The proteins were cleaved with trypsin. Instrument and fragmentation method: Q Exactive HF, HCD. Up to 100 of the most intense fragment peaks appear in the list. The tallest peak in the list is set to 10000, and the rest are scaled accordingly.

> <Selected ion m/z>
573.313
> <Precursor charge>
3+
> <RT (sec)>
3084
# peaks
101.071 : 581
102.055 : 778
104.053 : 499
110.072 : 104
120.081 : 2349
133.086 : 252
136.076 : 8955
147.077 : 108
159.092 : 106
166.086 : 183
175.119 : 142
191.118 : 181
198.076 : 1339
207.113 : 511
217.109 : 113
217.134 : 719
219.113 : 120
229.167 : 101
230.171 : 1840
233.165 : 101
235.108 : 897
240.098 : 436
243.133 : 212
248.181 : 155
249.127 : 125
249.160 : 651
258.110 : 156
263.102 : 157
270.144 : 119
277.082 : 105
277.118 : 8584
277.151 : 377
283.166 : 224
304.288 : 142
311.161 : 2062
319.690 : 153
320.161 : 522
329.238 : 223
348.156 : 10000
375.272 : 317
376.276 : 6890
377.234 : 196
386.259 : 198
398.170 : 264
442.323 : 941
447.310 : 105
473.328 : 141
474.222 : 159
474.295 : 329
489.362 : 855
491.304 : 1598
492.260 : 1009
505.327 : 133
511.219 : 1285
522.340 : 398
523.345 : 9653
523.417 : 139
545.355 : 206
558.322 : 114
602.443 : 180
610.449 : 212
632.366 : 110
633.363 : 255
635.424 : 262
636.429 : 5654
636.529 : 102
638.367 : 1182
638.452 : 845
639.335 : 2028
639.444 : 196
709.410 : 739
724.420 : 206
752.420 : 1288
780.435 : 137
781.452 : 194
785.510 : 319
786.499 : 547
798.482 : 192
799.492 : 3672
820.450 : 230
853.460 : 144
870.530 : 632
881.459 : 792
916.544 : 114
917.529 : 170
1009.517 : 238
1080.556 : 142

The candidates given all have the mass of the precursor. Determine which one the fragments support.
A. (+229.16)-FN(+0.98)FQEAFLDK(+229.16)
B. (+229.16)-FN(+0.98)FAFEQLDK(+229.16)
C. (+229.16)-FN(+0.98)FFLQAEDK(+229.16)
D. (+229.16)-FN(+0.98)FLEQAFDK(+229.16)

The peptide is (+229.16)-FN(+0.98)FLEQAFDK(+229.16) (D). b and y ions matched to peaks: 5 for A, 5 for B, 5 for C and 12 for D.

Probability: 0.99
Peak identities: 101.07 -> imm(Q), 102.06 -> imm(E), 120.08 -> imm(F), 230.17 -> intact tag, 319.69 -> y(3)^2, 376.28 -> y(1), 377.23 -> b(1), 491.30 -> y(2), 492.26 -> b(2), 638.37 -> y(3), 639.34 -> b(3), 709.41 -> y(4), 724.42 -> a(4), 752.42 -> b(4), 820.45 -> y(5)-NH3, 853.46 -> a(5), 881.46 -> b(5), 1009.52 -> b(6), 1080.56 -> b(7)